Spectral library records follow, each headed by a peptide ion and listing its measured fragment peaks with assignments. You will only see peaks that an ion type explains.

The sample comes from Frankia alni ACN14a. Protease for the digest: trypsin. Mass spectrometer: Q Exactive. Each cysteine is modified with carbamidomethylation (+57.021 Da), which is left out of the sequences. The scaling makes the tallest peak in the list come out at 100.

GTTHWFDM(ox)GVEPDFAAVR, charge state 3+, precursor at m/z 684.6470
159.092=10 [Imm-W]
175.119=33 [y1]
185.092=10 [internal-PD-CO]
213.088=10 [internal-PD]
345.224=10 [y3]
388.209=19 [y7^2+]
397.184=7 [b4]
416.262=15 [y4]
516.204=6 [b9-H2O^2+]
525.209=6 [b9^2+]
555.270=5 [a5]
563.331=47 [y5]
583.260=9 [b5]
678.358=21 [y6]
730.330=8 [b6]
775.410=100 [y7]
845.357=12 [b7]
886.441=14 [y8-H2O]
904.454=40 [y8]
992.389=9 [b8]
1049.415=28 [b9]
1148.483=6 [b10]
Est. probability: 99%

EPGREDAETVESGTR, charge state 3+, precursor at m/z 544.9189
158.092=8 [y1-NH3]
159.075=4 [internal-GT]
173.127=15 [internal-TV-CO]
175.119=43 [y1]
201.123=8 [internal-TV]
229.117=14 [internal-VE]
333.186=15 [y3]
420.220=63 [y4]
422.211=17 [b4-H2O]
531.247=21 [y5-H2O]
538.913=4 [precursor-H2O^3+]
549.263=100 [y5]
551.254=13 [b5-H2O]
648.329=40 [y6]
666.285=47 [b6-H2O]
731.359=5 [y7-H2O]
737.321=46 [b7-H2O]
749.382=33 [y7]
755.330=4 [b7]
866.363=45 [b8-H2O]
867.356=16 [b8-NH3]
967.417=27 [b9-H2O]
Est. probability: 99%

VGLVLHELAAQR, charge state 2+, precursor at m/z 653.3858
110.072=15 [Imm-H]
129.102=33 [a2]
171.113=10 [internal-GL]
175.119=34 [y1]
185.128=7 [internal-LA]
185.165=15 [internal-LV-CO]
213.160=9 [internal-LV]
251.150=10 [internal-LH]
270.181=86 [b3]
341.255=25 [a4]
369.249=20 [b4]
374.215=10 [y3]
383.265=14 [internal-GLVL]
412.722=48 [y7^2+]
445.252=17 [y4]
469.264=25 [y8^2+]
518.798=17 [y9^2+]
558.337=32 [y5]
575.339=8 [y10^2+]
603.853=16 [y11^2+]
619.394=7 [b6]
687.378=57 [y6]
824.438=100 [y7]
937.521=65 [y8]
1036.597=14 [y9]
Est. probability: 99%

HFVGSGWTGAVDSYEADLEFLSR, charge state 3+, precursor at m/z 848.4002
175.119=77 [y1]
262.150=38 [y2]
456.211=59 [b9-H2O^2+]
522.305=56 [y4]
651.348=45 [y5]
764.432=62 [y6]
771.354=40 [b7]
879.457=64 [y7]
929.422=35 [b9]
950.488=100 [y8]
1000.464=87 [b10]
1079.537=81 [y9]
1099.541=36 [b11]
1242.602=40 [y10]
1329.624=45 [y11]
1444.658=64 [y12]
Est. probability: 98%